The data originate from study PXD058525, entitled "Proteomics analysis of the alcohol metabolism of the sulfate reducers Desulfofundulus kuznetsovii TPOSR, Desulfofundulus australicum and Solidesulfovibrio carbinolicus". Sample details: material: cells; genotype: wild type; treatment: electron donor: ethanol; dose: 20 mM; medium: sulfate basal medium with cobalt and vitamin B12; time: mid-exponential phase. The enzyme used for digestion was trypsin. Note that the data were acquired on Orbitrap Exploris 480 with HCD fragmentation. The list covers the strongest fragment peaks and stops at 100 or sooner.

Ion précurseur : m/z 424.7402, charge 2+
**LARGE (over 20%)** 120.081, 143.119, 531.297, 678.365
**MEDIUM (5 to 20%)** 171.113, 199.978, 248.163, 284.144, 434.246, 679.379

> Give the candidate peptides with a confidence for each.
GLFPWTK, secure, 99%

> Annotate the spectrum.
120.081 is imm F, 143.119 is a2, 171.113 is b2, 248.163 is y2, 284.144 is internal PW, 434.246 is y3, 531.297 is y4, 678.365 is y5

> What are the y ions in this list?
y2, y3, y4 and y5.

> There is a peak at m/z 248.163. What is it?
That's y2 at m/z 248.163, in other words the last 2 residues (TK), charge 1+.

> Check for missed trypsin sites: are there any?
Zero.

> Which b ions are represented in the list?
b2.